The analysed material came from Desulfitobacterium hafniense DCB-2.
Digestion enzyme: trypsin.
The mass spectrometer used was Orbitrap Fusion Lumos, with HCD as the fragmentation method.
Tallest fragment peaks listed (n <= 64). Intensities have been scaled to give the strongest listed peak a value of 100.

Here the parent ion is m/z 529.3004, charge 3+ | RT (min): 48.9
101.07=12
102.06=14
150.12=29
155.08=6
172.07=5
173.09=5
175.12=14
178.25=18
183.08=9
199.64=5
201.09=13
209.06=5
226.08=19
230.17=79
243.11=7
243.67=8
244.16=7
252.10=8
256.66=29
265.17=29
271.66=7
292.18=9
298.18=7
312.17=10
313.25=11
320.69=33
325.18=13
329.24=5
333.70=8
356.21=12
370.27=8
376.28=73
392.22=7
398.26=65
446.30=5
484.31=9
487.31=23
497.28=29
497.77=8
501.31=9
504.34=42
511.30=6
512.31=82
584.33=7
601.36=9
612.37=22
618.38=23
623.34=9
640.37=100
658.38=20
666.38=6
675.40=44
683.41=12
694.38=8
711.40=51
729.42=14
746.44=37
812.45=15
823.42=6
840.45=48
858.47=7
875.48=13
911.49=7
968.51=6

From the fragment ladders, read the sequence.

The neutral mass is 1584.879 Da for the 3+ precursor at m/z 529.3004.

y ions: C-terminus first, starting mass water plus a proton (19.018):
y1 376.28: +357.26 = K(+229.16)
y2 504.34: +128.06 = Q
y3 618.38: +114.04 = N
y4 675.40: +57.02 = G
y5 746.44: +71.04 = A
y6 875.48: +129.04 = E
Interval from the last y ion to the full peptide (MH+): 710.41 = an unassigned stretch

b ions in order from the N-terminus, measured from a proton (1.007):
b2 398.26: +397.25 = a gap consistent with A + P, after taking off the terminal +229.16
b3 512.31: +114.05 = N
b4 640.37: +128.06 = Q
b5 711.40: +71.03 = A
b6 840.45: +129.05 = E
b7 911.49: +71.04 = A
b8 968.51: +57.02 = G
Step from the last b ion to MH+ less water: 599.37 = an unassigned stretch

Sequence with mass gaps: <397.25>NQAEAGNQK[TMT6plex].

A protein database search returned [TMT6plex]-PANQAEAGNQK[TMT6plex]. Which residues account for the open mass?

- [TMT6plex]-PA: calculated 397.253, observed 397.25
The peptide's calculated mass is 1584.863 Da.

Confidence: confident
Peak labels:
* 101.07 = Q immonium
* 102.06 = E immonium
* 172.07 = internal-GN
* 173.09 = internal-AE-CO
* 183.08 = internal-AE-H2O
* 201.09 = internal-AE
* 230.17 = tag ion
* 243.11 = internal-NQ
* 244.16 = y2-NH3++
* 370.27 = a2
* 376.28 = y1
* 398.26 = b2
* 484.31 = a3
* 487.31 = y2-NH3
* 504.34 = y2
* 512.31 = b3
* 601.36 = y3-NH3
* 612.37 = a4
* 618.38 = y3
* 623.34 = b4-NH3
* 640.37 = b4
* 658.38 = y4-NH3
* 675.40 = y4
* 683.41 = a5
* 694.38 = b5-NH3
* 711.40 = b5
* 729.42 = y5-NH3
* 746.44 = y5
* 812.45 = a6
* 823.42 = b6-NH3
* 840.45 = b6
* 858.47 = y6-NH3
* 875.48 = y6
* 911.49 = b7
* 968.51 = b8